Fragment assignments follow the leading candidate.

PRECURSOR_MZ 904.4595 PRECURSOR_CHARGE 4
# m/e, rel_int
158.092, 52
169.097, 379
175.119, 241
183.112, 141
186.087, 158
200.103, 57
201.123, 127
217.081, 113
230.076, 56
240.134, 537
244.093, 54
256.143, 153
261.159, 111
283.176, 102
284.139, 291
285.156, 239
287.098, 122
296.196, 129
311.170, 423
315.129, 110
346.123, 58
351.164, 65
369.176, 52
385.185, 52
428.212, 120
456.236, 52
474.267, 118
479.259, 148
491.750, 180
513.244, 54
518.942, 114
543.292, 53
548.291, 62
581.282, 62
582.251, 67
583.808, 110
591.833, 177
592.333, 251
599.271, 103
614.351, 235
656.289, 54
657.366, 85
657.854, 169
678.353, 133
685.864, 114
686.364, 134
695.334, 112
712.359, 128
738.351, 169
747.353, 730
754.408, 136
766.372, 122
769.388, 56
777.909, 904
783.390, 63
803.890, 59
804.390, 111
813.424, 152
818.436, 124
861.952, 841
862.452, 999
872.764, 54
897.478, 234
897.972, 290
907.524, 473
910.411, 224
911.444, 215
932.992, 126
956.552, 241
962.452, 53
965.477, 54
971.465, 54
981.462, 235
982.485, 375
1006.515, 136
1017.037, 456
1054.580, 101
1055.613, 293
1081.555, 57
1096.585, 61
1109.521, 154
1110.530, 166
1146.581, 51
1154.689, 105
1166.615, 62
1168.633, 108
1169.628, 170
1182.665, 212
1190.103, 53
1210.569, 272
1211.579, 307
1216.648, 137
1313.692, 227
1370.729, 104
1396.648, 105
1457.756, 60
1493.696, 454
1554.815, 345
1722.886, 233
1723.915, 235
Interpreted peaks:
* 175.119 = y1
* 818.436 = y7
* 1006.515 = y9
* 1216.648 = y11
* 1313.692 = y12
* 1370.729 = y13
* 685.864 = y13^2+
* 1457.756 = y14
* 1554.815 = y15
* 777.909 = y15^2+
* 518.942 = y15^3+
* 813.424 = y16^2+
* 1722.886 = y17
* 861.952 = y17^2+
* 897.478 = y18^2+
* 932.992 = y19^2+
* 1017.037 = y21^2+
* 678.353 = y21^3+
* 1081.555 = y22^2+
* 186.087 = b2
* 285.156 = b3
* 599.271 = b6
* 712.359 = b7
* 783.390 = b8
* 911.444 = b9
* 982.485 = b10
* 1166.615 = b12
* 769.388 = y15-NH3^2+
* 582.251 = b6-NH3
* 695.334 = b7-NH3
* 766.372 = b8-NH3
* 965.477 = b10-NH3
* 158.092 = a2
* 240.134 = internal-PAA
* 311.170 = internal-PAAA
* 315.129 = internal-NEA
* 346.123 = internal-SEE
* 369.176 = internal-EPAA
* 428.212 = internal-NEAL
* 479.259 = internal-PAAAPA
* 686.364 = y13^2+ iso1
* 862.452 = y17^2+ iso1
* 897.972 = y18^2+ iso1
Putative IDs:
- NAVNEALAQALAASEEPAAAPAPSGPPLTSGEKESLR (0.99)
PTMs: none
Elemental formula: C154H252N44O56
Calculated mass: 3613.8224 Da
Precursor error: -3.7 ppm
Intensity explained: 51%
Bond coverage: 22 of 36
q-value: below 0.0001
Species: Ruegeria pomeroyi
Neutral mass: 3613.809 Da
Order not fixed by the main ion series: N1-A2, N4-A6, L11-A12, A13-E15, P17-A18, P27-L28, T29-S30, G31-L36

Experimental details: Species listed for the study: Alteromonas macleodii and Ruegeria pomeroyi DSS-3. Conditions of this sample: strain: DSS-3; material: cells; medium: acetate. The protease used was trypsin. The mass spectrometer used for acquisition was Orbitrap Fusion.